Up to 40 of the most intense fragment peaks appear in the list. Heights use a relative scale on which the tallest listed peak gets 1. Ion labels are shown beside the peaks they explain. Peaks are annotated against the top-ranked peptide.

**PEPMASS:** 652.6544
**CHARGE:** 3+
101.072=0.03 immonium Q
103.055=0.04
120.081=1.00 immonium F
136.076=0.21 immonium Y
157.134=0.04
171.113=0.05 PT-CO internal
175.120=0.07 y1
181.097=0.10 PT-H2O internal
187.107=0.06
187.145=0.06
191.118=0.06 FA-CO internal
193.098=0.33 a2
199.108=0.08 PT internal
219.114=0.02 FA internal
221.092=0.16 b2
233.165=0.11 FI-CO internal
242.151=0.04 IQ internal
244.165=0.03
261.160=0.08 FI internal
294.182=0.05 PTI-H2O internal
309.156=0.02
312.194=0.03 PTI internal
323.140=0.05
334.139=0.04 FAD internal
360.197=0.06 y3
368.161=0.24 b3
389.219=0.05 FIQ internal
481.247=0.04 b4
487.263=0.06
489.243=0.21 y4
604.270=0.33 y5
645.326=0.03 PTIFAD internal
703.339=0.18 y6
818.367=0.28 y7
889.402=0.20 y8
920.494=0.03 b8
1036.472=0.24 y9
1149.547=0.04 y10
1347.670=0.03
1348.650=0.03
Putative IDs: {"GYFIQPTIFADVDENAR": "99%"}
Monoisotopic mass: 1954.9425 Da | Precursor mass error: -0.6 ppm | Share of listed intensity explained: 91% | Bond coverage: 12 of 16 | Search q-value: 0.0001 | Protein: 1-pyrroline-5-carboxylate dehydrogenase (rocA, P39634) | Neutral mass: 1954.941 Da | Order not fixed by the main ion series: G1-Y2, Q5-T7, N15-A16

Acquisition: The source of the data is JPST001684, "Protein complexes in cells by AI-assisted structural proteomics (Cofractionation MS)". Sample origin: Bacillus subtilis subsp. subtilis str. 168. Proteins were digested with trypsin. Instrument | Q Exactive.